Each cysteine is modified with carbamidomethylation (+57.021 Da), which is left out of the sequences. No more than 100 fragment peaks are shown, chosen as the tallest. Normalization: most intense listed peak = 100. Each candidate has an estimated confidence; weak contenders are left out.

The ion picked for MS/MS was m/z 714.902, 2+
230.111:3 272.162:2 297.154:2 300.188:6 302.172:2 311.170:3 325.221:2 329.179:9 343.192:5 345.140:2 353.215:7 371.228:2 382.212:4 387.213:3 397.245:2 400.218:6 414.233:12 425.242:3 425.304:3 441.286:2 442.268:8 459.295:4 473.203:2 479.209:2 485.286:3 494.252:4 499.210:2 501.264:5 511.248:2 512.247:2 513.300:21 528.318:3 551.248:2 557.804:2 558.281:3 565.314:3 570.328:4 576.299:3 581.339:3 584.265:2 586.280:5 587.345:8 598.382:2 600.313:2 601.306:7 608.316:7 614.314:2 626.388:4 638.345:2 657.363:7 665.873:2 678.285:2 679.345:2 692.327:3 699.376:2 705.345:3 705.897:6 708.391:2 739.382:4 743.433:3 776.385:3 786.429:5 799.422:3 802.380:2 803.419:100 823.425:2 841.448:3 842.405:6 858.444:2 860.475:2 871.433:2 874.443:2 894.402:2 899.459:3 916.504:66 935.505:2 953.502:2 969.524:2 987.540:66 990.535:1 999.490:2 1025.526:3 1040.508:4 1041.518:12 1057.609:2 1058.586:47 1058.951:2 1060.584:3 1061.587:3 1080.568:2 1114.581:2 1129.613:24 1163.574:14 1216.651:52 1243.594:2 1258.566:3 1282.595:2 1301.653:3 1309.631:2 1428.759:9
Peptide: VISAAALSEQQLAK
Estimated confidence: 0.99
Modifications: none
Chemical formula: C62H109N17O21
Explained intensity: 63%
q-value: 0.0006
Peptide ends: one end was not made by the enzyme
Order not fixed by the main ion series: V1-I2, S8-E9, Q11-K14
Matched peaks: y4 at 459.295; y5 at 587.345; y7 at 803.419; y8 at 916.504; y9 at 987.540; y10 at 1058.586; y11 at 1129.613; y11²⁺ at 565.314; y12 at 1216.651; b3 at 300.188; b4 at 371.228; b5 at 442.268; b6 at 513.300; b7 at 626.388; y5-NH3 at 570.328; y6-NH3 at 699.376; y9-H2O at 969.524; y12-NH3²⁺ at 600.313; b4-H2O at 353.215; b10-NH3 at 953.502; b11-H2O at 1080.568; parent-H2O²⁺ at 705.897; internal SAA at 230.111; internal SEQ at 345.140

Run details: Cleaved with trypsin. Acquisition was done on timsTOF Pro.